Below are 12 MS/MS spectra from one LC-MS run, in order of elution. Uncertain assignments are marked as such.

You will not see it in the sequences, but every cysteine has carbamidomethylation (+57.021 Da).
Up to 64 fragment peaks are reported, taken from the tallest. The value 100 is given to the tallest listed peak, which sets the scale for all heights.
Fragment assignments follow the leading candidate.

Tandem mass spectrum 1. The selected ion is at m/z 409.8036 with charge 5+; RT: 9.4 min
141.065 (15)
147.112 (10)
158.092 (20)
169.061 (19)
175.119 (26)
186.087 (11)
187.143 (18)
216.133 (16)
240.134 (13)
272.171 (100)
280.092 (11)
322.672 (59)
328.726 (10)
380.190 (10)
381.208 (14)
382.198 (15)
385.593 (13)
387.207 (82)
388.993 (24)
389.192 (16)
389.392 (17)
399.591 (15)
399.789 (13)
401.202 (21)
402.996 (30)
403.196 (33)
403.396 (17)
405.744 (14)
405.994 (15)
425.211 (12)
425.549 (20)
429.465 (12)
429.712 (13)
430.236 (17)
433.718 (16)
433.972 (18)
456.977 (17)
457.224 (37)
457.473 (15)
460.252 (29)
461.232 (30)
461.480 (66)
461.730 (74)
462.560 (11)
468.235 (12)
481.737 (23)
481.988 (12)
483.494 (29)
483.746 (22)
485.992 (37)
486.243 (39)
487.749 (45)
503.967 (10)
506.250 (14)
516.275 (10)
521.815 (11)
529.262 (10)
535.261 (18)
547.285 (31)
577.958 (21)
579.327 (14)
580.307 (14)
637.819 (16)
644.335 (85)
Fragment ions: 175.119 = y1, 272.171 = y2, 460.252 = y4, 547.285 = y5, 644.335 = y6, 322.672 = y6(2+), 430.236 = y8(2+), 487.749 = y9(2+), 580.307 = y11(2+), 387.207 = y11(3+), 637.819 = y12(2+), 425.549 = y12(3+), 468.235 = y13(3+), 506.250 = y14(3+), 535.261 = y15(3+), 577.958 = y16(3+), 186.087 = b2, 529.262 = b15(3+), 169.061 = b2-17, 425.211 = b4-17, 158.092 = a2, 216.133 = internal-KS
Top hit: NAQKSNQN(+0.98)GKDSKPSSTPR
Est. probability: 95%
Theoretical neutral mass: 2043.9934 Da
Protein: Nucleophosmin (NPM1, P06748)

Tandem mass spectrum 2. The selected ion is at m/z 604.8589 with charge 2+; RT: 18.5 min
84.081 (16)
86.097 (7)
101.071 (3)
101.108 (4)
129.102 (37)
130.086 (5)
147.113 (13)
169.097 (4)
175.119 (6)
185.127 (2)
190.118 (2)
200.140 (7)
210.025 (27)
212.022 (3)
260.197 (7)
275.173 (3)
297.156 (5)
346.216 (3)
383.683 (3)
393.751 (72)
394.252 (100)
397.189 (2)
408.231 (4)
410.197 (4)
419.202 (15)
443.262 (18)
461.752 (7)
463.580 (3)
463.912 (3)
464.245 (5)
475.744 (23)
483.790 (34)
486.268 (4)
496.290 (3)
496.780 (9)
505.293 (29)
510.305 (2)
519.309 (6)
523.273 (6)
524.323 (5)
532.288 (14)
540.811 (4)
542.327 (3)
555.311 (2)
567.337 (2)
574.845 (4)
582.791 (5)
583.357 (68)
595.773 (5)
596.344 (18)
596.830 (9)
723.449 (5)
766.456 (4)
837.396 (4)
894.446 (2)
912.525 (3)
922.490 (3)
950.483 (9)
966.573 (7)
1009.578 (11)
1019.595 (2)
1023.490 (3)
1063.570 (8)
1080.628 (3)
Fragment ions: 147.113 = y1, 275.173 = y2, 443.262 = y4, 542.327 = y5, 912.525 = y8, 1009.578 = y9, 505.293 = y9(2+), 540.811 = y10(2+), 200.140 = b2, 496.290 = b5, 766.456 = b7, 129.102 = y1-18, 130.086 = y1-17, 496.780 = y9-17(2+), 101.108 = a1, 596.344 = prec-17(2+), 297.156 = internal-PAQ, 84.081 = imm(K-17), 101.071 = imm(Q)
Top hit: KAPAQK(+43.01)VPAQK
Est. probability: 85%
Alternative assignments: KAPAQKVPAQK(+43.01) (prob. 5%)
Theoretical neutral mass: 1207.7037 Da
Protein: Large ribosomal subunit protein eL14 (RPL14, P50914)

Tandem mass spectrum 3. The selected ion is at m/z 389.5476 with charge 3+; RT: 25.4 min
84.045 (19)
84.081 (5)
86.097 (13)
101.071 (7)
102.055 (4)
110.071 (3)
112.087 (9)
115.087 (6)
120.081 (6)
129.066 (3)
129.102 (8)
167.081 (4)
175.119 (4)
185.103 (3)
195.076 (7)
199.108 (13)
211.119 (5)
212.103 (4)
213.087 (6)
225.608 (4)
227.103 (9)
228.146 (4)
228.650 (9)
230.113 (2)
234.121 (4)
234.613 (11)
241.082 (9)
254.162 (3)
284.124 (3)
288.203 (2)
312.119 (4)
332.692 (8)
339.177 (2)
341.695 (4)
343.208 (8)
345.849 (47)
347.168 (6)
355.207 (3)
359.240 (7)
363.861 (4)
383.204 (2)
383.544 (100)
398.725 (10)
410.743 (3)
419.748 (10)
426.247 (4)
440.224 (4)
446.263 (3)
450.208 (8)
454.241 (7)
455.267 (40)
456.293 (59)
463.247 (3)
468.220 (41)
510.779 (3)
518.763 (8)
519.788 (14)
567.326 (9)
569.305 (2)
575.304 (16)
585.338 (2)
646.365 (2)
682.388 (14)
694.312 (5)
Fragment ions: 288.203 = y2, 359.240 = y3, 456.293 = y4, 228.650 = y4(2+), 585.338 = y5, 682.388 = y6, 341.695 = y6(2+), 419.748 = y7(2+), 455.267 = y8(2+), 519.788 = y9(2+), 440.224 = b8(2+), 567.326 = y5-18, 332.692 = y6-18(2+), 410.743 = y7-18(2+), 446.263 = y8-18(2+), 510.779 = y9-18(2+), 241.082 = b2-17, 312.119 = b3-17, 468.220 = b4-17, 234.121 = b4-18(2+), 234.613 = b4-17(2+), 694.312 = b6-17, 347.168 = b6-18(2+), 101.071 = a1, 230.113 = a2, 383.544 = prec-18(3+), 199.108 = internal-PE-28, 227.103 = internal-PE, 228.146 = internal-AR, 254.162 = internal-RP, 383.204 = internal-RPE, 454.241 = internal-EARP, 84.045 = imm(E-18), 86.097 = imm(L/I), 102.055 = imm(E), 112.087 = imm(R-17)
Top hit: QEARPEPARL
Est. probability: 99%
Theoretical neutral mass: 1165.6204 Da
Protein: Double-stranded RNA-specific adenosine deaminase (ADAR, P55265)

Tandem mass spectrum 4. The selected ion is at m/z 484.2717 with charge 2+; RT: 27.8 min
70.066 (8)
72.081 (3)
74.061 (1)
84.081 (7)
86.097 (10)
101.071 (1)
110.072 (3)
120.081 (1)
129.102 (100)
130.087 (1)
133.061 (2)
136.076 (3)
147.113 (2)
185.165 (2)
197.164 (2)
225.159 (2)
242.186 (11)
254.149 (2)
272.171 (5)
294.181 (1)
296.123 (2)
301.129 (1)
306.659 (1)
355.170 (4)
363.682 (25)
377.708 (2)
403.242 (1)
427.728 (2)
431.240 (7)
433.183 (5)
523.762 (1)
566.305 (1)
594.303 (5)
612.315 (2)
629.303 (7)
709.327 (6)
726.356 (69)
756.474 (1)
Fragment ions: 133.061 = y1, 296.123 = y2, 433.183 = y3, 629.303 = y5, 726.356 = y6, 363.682 = y6(2+), 427.728 = y7(2+), 242.186 = b2, 709.327 = y6-17, 355.170 = y6-17(2+), 225.159 = b2-17, 294.181 = internal-PPV, 301.129 = internal-HY, 431.240 = internal-PPVH, 594.303 = internal-PPVHY, 70.066 = imm(P), 72.081 = imm(V), 84.081 = imm(K-17), 86.097 = imm(L/I), 110.072 = imm(H), 136.076 = imm(Y)
Top hit: LKPPVHYN
Est. probability: 99%
Theoretical neutral mass: 966.5287 Da
Protein: Double-stranded RNA-specific adenosine deaminase (ADAR, P55265)

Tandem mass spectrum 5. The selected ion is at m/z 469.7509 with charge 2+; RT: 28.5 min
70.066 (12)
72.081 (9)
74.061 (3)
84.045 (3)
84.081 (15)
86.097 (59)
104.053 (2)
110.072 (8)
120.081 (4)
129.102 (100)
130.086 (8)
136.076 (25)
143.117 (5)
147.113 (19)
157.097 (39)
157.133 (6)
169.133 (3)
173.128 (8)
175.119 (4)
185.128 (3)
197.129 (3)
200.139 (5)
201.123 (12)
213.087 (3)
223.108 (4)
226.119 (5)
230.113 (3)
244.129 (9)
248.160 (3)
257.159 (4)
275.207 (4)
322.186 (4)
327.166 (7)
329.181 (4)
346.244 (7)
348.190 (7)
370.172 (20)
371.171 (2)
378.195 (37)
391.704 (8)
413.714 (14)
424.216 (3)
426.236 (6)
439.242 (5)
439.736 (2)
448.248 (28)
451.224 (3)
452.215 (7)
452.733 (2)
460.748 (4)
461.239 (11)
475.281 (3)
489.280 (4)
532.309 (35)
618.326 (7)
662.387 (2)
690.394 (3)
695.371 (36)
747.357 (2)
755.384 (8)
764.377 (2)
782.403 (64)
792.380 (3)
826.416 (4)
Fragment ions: 147.113 = y1, 275.207 = y2, 346.244 = y3, 532.309 = y5, 695.371 = y6, 348.190 = y6(2+), 782.403 = y7, 391.704 = y7(2+), 157.097 = b1, 244.129 = b2, 792.380 = b7, 130.086 = y1-17, 226.119 = b2-18, 129.102 = a1, 460.748 = prec-18(2+), 461.239 = prec-17(2+), 200.139 = internal-AK, 329.181 = internal-EAK, 84.045 = imm(E-18), 84.081 = imm(K-17), 86.097 = imm(L/I), 136.076 = imm(Y)
Top hit: (+43.01)-LSYGEAKK
Est. probability: 85%
Alternative assignments: something else (prob. 15%)
Theoretical neutral mass: 937.4869 Da
Protein: Double-stranded RNA-specific adenosine deaminase (ADAR, P55265)

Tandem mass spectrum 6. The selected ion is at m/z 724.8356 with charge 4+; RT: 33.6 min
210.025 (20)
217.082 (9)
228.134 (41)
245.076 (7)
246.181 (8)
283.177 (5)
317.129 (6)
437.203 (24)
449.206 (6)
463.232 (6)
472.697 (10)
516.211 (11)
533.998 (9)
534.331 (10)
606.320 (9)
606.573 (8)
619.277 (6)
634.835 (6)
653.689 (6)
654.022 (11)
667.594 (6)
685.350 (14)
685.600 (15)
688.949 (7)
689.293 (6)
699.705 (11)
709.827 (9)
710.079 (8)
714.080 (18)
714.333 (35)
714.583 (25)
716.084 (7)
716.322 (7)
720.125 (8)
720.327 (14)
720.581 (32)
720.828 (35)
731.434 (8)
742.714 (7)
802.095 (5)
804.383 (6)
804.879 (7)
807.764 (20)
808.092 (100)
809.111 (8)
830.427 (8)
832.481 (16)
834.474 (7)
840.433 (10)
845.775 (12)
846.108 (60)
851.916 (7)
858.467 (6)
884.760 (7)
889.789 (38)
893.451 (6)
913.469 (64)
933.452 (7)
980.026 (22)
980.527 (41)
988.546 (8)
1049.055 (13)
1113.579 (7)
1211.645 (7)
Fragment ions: 246.181 = y2, 731.434 = y7, 832.481 = y8, 851.916 = y15(2+), 933.452 = y16(2+), 884.760 = y22(3+), 245.076 = b2, 472.697 = b7(2+), 516.211 = b8(2+), 688.949 = b16(3+), 217.082 = a2, 720.327 = prec-18(4+), 720.581 = prec-17(4+), 720.828 = prec-17(4+) 13C
Top hit: DEYERHNSYTCEATHK(+43.01)TSTSPIVK
Est. probability: 30%
Alternative assignments: something else (prob. 70%)

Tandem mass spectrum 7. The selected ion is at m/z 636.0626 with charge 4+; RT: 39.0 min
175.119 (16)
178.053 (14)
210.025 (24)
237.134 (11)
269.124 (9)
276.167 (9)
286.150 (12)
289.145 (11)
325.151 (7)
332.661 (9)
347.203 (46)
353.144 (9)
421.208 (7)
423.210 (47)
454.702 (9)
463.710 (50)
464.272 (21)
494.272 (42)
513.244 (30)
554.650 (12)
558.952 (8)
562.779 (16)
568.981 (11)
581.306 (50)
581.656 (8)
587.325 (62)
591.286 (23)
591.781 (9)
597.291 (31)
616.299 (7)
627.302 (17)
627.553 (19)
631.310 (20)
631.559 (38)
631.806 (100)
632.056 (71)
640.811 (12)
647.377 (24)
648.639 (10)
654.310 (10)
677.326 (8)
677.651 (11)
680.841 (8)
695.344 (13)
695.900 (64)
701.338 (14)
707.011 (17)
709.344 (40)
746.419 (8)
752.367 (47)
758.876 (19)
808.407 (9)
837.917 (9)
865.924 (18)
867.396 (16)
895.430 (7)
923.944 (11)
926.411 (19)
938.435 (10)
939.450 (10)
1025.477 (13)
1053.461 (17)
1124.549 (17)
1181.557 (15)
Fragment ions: 175.119 = y1, 276.167 = y2, 347.203 = y3, 494.272 = y4, 581.306 = y5, 695.344 = y6, 752.367 = y7, 867.396 = y8, 938.435 = y9, 1053.461 = y10, 1181.557 = y11, 591.286 = y11(2+), 640.811 = y12(2+), 709.344 = y13(2+), 758.876 = y14(2+), 808.407 = y15(2+), 865.924 = y16(2+), 939.450 = y17(2+), 707.011 = y20(3+), 286.150 = b2, 423.210 = b3, 289.145 = b5(2+), 332.661 = b6(2+), 926.411 = b8, 463.710 = b8(2+), 1025.477 = b9, 513.244 = b9(2+), 1124.549 = b10, 562.779 = b10(2+), 631.310 = b11(2+), 421.208 = b11(3+), 680.841 = b12(2+), 837.917 = b15(2+), 558.952 = b15(3+), 895.430 = b16(2+), 597.291 = b16(3+), 923.944 = b17(2+), 616.299 = b17(3+), 654.310 = b18(3+), 269.124 = b2-17, 454.702 = b8-18(2+), 631.559 = prec-18(4+), 631.806 = prec-17(4+), 237.134 = internal-VH, 632.056 = prec-17(4+) 13C
Top hit: ERHPGSFDVVHVKDAN(+0.98)GNSFATR
Est. probability: 99%
Theoretical neutral mass: 2540.2156 Da

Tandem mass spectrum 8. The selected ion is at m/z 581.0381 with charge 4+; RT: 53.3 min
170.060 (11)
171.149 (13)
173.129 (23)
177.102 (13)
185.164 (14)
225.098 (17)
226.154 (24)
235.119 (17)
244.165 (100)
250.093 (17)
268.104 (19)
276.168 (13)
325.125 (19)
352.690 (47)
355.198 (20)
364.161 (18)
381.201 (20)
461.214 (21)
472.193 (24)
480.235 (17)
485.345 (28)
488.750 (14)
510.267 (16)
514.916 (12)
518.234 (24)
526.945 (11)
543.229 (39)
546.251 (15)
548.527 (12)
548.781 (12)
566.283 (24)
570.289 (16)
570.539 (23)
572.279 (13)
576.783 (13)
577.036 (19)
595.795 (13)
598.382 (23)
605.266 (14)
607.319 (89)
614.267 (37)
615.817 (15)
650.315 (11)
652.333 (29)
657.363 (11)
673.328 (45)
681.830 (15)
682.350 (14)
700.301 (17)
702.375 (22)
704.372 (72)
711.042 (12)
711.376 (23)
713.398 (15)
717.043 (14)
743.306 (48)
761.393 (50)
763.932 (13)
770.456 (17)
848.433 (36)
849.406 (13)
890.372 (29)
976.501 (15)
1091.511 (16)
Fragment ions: 244.165 = y2, 510.267 = y4, 607.319 = y5, 704.372 = y6, 352.690 = y6(2+), 761.393 = y7, 381.201 = y7(2+), 848.433 = y8, 488.750 = y9(2+), 1091.511 = y10, 595.795 = y11(2+), 652.333 = y12(2+), 526.945 = y14(3+), 548.527 = y20(4+), 268.104 = b2, 325.125 = b3, 472.193 = b4, 543.229 = b5, 614.267 = b6, 743.306 = b7, 890.372 = b8, 566.283 = b10(2+), 615.817 = b11(2+), 673.328 = b12(2+), 572.279 = b16(3+), 650.315 = b18(3+), 226.154 = y2-18, 355.198 = y3-18, 480.235 = y9-17(2+), 250.093 = b2-18, 849.406 = b16-17(2+), 576.783 = prec-17(4+), 235.119 = internal-PH, 276.168 = internal-FK, 364.161 = internal-PHE, 461.214 = internal-PPHE, 548.781 = y20(4+) 13C, 577.036 = prec-17(4+) 13C
Top hit: (+43.01)-SHGFAAEFKLVDQSGPPHEPK
Est. probability: 90%
Theoretical neutral mass: 2320.1236 Da
Protein: Double-stranded RNA-specific adenosine deaminase (ADAR, P55265)

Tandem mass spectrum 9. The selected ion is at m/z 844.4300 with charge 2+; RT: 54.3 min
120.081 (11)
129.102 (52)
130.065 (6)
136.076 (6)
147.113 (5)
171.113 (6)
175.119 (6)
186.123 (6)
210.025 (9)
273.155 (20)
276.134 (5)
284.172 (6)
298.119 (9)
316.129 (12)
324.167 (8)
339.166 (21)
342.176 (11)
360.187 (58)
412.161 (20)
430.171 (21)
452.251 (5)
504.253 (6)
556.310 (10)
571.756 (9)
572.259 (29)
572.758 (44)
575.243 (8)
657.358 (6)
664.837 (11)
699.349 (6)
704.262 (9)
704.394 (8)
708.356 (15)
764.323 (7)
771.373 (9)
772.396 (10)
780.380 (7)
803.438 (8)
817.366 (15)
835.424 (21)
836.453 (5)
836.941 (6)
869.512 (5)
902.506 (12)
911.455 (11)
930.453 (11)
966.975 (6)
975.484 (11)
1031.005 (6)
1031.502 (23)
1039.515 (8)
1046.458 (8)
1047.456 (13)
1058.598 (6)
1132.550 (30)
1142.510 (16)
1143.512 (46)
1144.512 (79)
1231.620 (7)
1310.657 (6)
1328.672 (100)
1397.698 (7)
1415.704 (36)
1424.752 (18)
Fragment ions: 147.113 = y1, 284.172 = y2, 575.243 = y4, 817.366 = y6, 930.453 = y7, 1031.502 = y8, 1132.550 = y9, 1231.620 = y10, 1328.672 = y11, 664.837 = y11(2+), 1415.704 = y12, 708.356 = y12(2+), 772.396 = y13(2+), 273.155 = b3, 360.187 = b4, 556.310 = b6, 657.358 = b7, 771.373 = b14(2+), 129.102 = y1-18, 1310.657 = y11-18, 1397.698 = y12-18, 699.349 = y12-18(2+), 342.176 = b4-18, 835.424 = prec-18(2+), 186.123 = internal-GK
Top hit: SGKSPVTTLLECMHK
Est. probability: 99%
Theoretical neutral mass: 1686.8433 Da
Protein: Double-stranded RNA-specific adenosine deaminase (ADAR, P55265)

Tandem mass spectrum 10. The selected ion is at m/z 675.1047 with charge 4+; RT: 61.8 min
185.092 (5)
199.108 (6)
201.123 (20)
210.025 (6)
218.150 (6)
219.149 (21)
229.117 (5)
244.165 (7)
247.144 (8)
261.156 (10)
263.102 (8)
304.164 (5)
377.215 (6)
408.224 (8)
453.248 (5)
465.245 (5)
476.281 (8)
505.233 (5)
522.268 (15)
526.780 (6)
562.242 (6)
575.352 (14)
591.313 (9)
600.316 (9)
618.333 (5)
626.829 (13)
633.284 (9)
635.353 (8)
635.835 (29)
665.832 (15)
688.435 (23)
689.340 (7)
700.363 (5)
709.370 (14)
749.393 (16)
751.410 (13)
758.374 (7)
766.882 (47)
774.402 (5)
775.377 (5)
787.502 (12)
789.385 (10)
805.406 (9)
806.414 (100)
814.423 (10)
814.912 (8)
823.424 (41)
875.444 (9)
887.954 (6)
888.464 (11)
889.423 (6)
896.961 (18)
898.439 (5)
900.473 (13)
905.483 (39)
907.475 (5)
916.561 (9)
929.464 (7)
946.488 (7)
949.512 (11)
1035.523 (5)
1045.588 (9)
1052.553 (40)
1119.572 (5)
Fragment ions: 261.156 = y2, 408.224 = y3, 522.268 = y4, 635.353 = y5, 749.393 = y6, 806.414 = y7, 905.483 = y8, 453.248 = y8(2+), 1052.553 = y9, 526.780 = y9(2+), 814.423 = y22(3+), 900.473 = b8, 600.316 = b11(2+), 635.835 = b12(2+), 709.370 = b13(2+), 766.882 = b14(2+), 823.424 = b15(2+), 896.961 = b16(2+), 946.488 = b17(2+), 789.385 = y7-17, 888.464 = y8-17, 1035.523 = y9-17, 377.215 = b7-18(2+), 591.313 = b11-18(2+), 626.829 = b12-18(2+), 700.363 = b13-18(2+), 758.374 = b14-17(2+), 814.912 = b15-17(2+), 887.954 = b16-18(2+), 199.108 = internal-PT, 201.123 = internal-VE-28, 219.149 = internal-FV-28, 229.117 = internal-VE, 247.144 = internal-FV, 263.102 = internal-FN(+0.98), 304.164 = internal-FVG, 633.284 = internal-PTTAFN(+0.98)
Top hit: KQKVEGTEPTTAFN(+0.98)LFVGNLNFNK
Est. probability: 98%
Theoretical neutral mass: 2696.3810 Da
Protein: Nucleolin (NCL, P19338)

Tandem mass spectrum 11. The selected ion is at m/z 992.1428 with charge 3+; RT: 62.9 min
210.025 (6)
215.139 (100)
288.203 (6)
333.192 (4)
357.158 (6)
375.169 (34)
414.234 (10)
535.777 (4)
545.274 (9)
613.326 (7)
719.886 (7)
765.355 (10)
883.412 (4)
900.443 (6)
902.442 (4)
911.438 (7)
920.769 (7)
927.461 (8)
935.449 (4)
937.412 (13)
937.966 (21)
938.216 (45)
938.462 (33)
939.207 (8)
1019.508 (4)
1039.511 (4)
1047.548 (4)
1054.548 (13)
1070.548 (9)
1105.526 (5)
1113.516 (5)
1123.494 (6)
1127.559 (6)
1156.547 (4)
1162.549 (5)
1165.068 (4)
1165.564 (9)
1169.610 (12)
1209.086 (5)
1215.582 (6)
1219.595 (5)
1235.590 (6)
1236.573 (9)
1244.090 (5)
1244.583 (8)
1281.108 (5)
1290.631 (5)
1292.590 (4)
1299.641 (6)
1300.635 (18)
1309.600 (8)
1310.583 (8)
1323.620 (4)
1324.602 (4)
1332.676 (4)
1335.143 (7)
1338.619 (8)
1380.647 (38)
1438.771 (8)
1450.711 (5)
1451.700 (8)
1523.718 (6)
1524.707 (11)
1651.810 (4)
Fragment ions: 215.139 = y2, 375.169 = y3, 1523.718 = y12, 1651.810 = y13, 1019.508 = y16(2+), 1105.526 = y18(2+), 1215.582 = y20(2+), 1281.108 = y21(2+), 1338.619 = y22(2+), 414.234 = b4, 545.274 = b5, 765.355 = b7, 937.412 = b9, 1123.494 = b10, 1236.573 = b11, 1323.620 = b12, 1451.700 = b13, 1162.549 = b20(2+), 1244.090 = b21(2+), 1300.635 = b22(2+), 1380.647 = b23(2+), 357.158 = y3-18, 1450.711 = y24-17(2+), 1235.590 = b21-17(2+), 1244.583 = b21(2+) 13C
Top hit: GLKDMGYGN(+0.98)WISKPQEEKNFYLCPV
Est. probability: 98%
Theoretical neutral mass: 2973.4041 Da
Protein: Double-stranded RNA-specific adenosine deaminase (ADAR, P55265)

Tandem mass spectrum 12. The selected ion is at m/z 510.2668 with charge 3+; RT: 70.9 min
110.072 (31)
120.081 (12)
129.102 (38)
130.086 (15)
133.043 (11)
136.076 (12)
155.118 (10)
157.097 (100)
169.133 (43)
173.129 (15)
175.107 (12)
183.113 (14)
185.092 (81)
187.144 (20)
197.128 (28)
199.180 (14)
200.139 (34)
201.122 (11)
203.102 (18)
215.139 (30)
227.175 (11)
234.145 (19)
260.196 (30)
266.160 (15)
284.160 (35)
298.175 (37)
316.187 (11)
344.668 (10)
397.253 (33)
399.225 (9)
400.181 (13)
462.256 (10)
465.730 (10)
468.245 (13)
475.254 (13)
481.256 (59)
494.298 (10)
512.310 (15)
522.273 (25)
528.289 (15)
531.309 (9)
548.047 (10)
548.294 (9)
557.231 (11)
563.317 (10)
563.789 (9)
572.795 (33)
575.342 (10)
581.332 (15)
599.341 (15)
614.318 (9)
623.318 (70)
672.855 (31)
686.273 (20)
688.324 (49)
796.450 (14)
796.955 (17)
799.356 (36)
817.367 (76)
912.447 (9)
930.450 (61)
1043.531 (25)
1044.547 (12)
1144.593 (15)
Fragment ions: 260.196 = y2, 397.253 = y3, 528.289 = y4, 688.324 = y5, 344.668 = y5(2+), 817.367 = y6, 930.450 = y7, 465.730 = y7(2+), 1043.531 = y8, 522.273 = y8(2+), 1144.593 = y9, 572.795 = y9(2+), 623.318 = y10(2+), 672.855 = y11(2+), 481.256 = y12(3+), 185.092 = b2, 284.160 = b3, 599.341 = b6, 799.356 = y6-18, 400.181 = y6-18(2+), 912.447 = y7-18, 563.789 = y9-18(2+), 614.318 = y10-18(2+), 468.245 = b5-18, 581.332 = b6-18, 157.097 = a2, 169.133 = internal-PV-28, 173.129 = internal-VT-28, 175.107 = internal-TT-28, 183.113 = internal-VT-18, 187.144 = internal-TL-28, 197.128 = internal-PV, 199.180 = internal-LL-28, 201.122 = internal-VT, 203.102 = internal-TT, 215.139 = internal-TL, 227.175 = internal-LL, 266.160 = internal-HK, 298.175 = internal-PVT, 316.187 = internal-TTL, 399.225 = internal-PVTT, 512.310 = internal-PVTTL, 557.231 = internal-CMHK, 110.072 = imm(H), 133.043 = imm(C(cam))
Top hit: SPVTTLLECMHKL
Est. probability: 99%
Theoretical neutral mass: 1527.7789 Da
Protein: Double-stranded RNA-specific adenosine deaminase (ADAR, P55265)

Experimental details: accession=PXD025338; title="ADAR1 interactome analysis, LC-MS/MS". Species of origin: Homo sapiens. Digestion enzyme: trypsin. The instrument in this experiment was Q Exactive; ions were fragmented by HCD.